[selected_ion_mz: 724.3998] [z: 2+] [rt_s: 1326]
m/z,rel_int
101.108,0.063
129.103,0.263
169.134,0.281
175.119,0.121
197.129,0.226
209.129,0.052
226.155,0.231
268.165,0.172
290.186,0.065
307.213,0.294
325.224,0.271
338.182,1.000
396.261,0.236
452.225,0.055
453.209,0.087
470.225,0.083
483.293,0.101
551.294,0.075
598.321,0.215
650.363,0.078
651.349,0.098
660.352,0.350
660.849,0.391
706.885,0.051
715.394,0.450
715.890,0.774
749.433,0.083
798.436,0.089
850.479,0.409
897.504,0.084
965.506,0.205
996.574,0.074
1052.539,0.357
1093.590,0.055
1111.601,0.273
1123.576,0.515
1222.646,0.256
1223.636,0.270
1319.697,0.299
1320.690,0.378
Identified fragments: 338.18 = y2 | 715.89 = precursor-NH3++ | 1123.58 = y10 | 715.39 = precursor-H2O++ | 850.48 = y7 | 660.85 = y12++ M+1 | 1320.69 = y12 M+1 | 1052.54 = y9 | 660.35 = y12++ | 1319.70 = y12 | 307.21 = b3-H2O | 169.13 = internal PV-CO | 325.22 = b3 | 1223.64 = y11 M+1 | 1222.65 = y11 | 396.26 = b4 | 226.16 = b2 | 197.13 = internal PV | 598.32 = b6 | 965.51 = y8 | 268.17 = internal PVA | 175.12 = y1 | 483.29 = b5 | 651.35 = y12-H2O++ | 798.44 = b8 | 897.50 = b9 | 470.23 = internal PVASD | 749.43 = y6 | 650.36 = y5 | 551.29 = y4 | 996.57 = b10 | 101.11 = a1 | 1093.59 = b11-NH3 | 452.23 = y3 | 209.13 = b2-NH3
Likeliest peptide: KPVASDTVVVNYR (confidence 99%)
PTMs: none
Calculated mass: 1446.7831 Da
Precursor mass error: +1.4 ppm
Matched intensity: 92%
Bond coverage: 12 of 12
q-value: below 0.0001
Precursor neutral mass: 1446.785 Da

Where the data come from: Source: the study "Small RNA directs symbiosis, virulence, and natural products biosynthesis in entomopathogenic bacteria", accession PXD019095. The biological material was derived from Photorhabdus laumondii. The digestion used trypsin. Mass spectrometer used: Q Exactive.